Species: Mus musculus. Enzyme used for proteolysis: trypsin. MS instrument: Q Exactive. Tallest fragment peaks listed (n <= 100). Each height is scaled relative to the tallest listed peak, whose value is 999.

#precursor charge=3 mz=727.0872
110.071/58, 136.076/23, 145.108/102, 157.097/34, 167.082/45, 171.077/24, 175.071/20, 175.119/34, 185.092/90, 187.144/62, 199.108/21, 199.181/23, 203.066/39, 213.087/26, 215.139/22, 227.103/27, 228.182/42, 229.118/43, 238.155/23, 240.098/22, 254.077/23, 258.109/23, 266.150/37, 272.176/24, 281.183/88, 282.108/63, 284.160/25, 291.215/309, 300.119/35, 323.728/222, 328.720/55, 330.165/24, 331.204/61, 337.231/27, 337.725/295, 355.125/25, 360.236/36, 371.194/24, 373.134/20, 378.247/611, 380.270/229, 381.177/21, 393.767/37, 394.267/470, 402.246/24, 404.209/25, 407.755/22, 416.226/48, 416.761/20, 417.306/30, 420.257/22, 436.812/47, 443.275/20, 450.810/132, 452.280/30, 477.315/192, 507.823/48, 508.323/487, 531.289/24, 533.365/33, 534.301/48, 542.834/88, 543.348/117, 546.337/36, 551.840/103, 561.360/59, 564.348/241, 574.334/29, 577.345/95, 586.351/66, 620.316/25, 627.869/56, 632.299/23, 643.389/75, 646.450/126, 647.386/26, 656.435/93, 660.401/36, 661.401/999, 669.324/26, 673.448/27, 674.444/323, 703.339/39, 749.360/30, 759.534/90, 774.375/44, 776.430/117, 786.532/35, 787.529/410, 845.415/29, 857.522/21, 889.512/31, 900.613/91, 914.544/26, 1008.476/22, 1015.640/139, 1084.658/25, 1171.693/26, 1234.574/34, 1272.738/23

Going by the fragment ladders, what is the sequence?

The precursor has m/z 727.0872 and charge 3+, which gives a neutral mass of 2178.240 Da.

y series from the C-terminal end, starting value H2O + H+ (19.018):
y1 291.215: +272.197 = K(+144.10)
y2 378.247: +87.032 = S
y3 477.315: +99.068 = V
y4 564.348: +87.033 = S
y5 661.401: +97.053 = P
y6 776.430: +115.029 = D
y7 889.512: +113.082 = L/I
Delta (MH+ - last y): 1289.74 = a stretch of undetermined residues

The b ions, taken from the N-terminus, build up from a proton (1.007):
b1 417.306: +416.299 = K(+144.10) with the terminal +144.10
b3 561.360: +144.054 = a gap consistent with G + S
b4 674.444: +113.084 = L/I
b5 787.529: +113.085 = L/I
b6 900.613: +113.084 = L/I
b7 1015.640: +115.027 = D

Joining the ladders at b 1015.640 and y 889.512: 275.10 = a gap consistent with M(+15.99) + Q

The steps fix [iTRAQ4plex]-K[iTRAQ4plex][gap 144.054]LLLD[gap 275.10]LDPSVSK[iTRAQ4plex], where a mass stands for residues that they leave open. Any L could be I.

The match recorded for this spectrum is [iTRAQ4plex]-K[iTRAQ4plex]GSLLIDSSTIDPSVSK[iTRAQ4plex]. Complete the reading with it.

144.054: GS, 144.053 by calculation
275.10: SST, 275.112 by calculation
Its calculated mass is 2178.247 Da, and the precursor gives 2178.240.

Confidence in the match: confident, 99%
Annotation:
  291.22 y1
  378.25 y2
  477.32 y3
  564.35 y4
  661.40 y5
  331.20 y5^2+
  776.43 y6
  889.51 y7
  417.31 b1
  561.36 b3
  281.18 b3^2+
  674.44 b4
  337.73 b4^2+
  787.53 b5
  394.27 b5^2+
  900.61 b6
  450.81 b6^2+
  1015.64 b7
  508.32 b7^2+
  551.84 b8^2+
  360.24 y2-H2O
  546.34 y4-H2O
  643.39 y5-H2O
  543.35 b3-H2O
  272.18 b3-H2O^2+
  656.44 b4-H2O
  328.72 b4-H2O^2+
  1084.66 b8-H2O
  542.83 b8-H2O^2+
  1171.69 b9-H2O
  586.35 b9-H2O^2+
  1272.74 b10-H2O
  533.37 a3
  646.45 a4
  759.53 a5
  157.10 int. PS-CO
  167.08 int. PS-H2O
  175.07 int. SS
  185.09 int. PS
  187.14 int. TI-CO
  203.07 int. DS
  213.09 int. DP
  215.14 int. TI
  229.12 int. ID
  266.15 int. PSV-H2O
  282.11 int. DPS-H2O
  284.16 int. PSV
  300.12 int. DPS
  330.17 int. TID
  371.19 int. PSVS
  145.11 tag ion